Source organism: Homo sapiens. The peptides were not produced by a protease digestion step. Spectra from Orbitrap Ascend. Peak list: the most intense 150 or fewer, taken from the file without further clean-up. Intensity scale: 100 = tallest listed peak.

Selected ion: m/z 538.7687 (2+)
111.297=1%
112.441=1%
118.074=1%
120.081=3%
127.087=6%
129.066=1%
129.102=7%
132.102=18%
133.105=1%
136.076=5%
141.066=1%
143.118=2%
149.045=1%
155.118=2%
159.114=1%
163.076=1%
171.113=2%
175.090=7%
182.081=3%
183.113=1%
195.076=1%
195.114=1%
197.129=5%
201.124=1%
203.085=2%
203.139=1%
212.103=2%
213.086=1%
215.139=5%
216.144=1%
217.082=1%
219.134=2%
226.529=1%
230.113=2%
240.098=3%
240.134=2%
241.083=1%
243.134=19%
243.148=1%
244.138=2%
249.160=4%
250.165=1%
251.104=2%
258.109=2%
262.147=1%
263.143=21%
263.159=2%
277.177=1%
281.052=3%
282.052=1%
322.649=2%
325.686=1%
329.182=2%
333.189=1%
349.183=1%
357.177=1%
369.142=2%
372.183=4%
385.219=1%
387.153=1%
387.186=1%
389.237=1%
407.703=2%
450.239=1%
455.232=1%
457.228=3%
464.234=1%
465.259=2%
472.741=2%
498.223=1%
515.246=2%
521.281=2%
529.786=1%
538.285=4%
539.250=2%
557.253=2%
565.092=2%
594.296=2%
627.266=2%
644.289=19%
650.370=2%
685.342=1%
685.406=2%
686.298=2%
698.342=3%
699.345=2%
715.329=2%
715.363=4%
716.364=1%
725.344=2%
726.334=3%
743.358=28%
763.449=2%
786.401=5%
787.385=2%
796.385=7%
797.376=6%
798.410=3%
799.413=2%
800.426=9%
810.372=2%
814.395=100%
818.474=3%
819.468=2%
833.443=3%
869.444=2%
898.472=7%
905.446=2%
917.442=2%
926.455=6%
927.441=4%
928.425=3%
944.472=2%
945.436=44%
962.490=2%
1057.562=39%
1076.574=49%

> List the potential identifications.
KEEQEVAML - very high

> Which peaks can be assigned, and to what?
132.102 is y1, 133.105 is y1 iso1, 143.118 is int VA-CO, 171.113 is int VA, 175.090 is int AM-CO, 203.085 is int AM, 230.113 is int EQ-CO, 240.098 is int EQ-H2O, 240.134 is b2-H2O, 258.109 is int EQ, 263.143 is y2, 322.649 is b5²⁺, 357.177 is int QEV, 369.142 is int EEQ-H2O, 372.183 is b6²⁺, 387.153 is int EEQ, 387.186 is b3, 407.703 is b7²⁺, 498.223 is b4-NH3, 515.246 is b4, 627.266 is b5-NH3, 644.289 is b5, 715.363 is a6, 716.364 is a6 iso1, 725.344 is b6-H2O, 726.334 is b6-NH3, 743.358 is b6, 786.401 is a7, 796.385 is b7-H2O, 797.376 is b7-NH3, 814.395 is b7, 917.442 is a8, 945.436 is b8

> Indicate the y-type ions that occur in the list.
y1 and y2.